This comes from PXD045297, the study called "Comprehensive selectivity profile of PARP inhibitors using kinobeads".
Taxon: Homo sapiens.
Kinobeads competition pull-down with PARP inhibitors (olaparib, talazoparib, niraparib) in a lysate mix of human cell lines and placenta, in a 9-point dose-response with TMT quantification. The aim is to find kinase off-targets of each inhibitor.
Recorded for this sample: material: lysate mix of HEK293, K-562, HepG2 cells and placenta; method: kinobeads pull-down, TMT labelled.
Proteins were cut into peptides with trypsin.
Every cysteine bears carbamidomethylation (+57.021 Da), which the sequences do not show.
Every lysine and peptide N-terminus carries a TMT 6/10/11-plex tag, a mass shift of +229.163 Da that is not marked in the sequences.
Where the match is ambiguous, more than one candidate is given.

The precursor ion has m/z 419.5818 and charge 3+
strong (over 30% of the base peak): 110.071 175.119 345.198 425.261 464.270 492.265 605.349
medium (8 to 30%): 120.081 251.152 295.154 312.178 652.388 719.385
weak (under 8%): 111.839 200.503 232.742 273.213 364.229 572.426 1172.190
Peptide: DFINILHR
Confidence: high
Mods: only the fixed ones
Error: -0.3 ppm
Matched intensity: 87%
Bond coverage: 6 of 7
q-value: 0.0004
Observed mass: 1255.724 Da
Peak annotations: 110.071 Imm-H, 120.081 Imm-F, 175.119 y1, 251.152 internal LH, 295.154 y2-NH3, 312.178 y2, 345.198 b1, 425.261 y3, 464.270 a2, 492.265 b2, 605.349 b3, 652.388 y5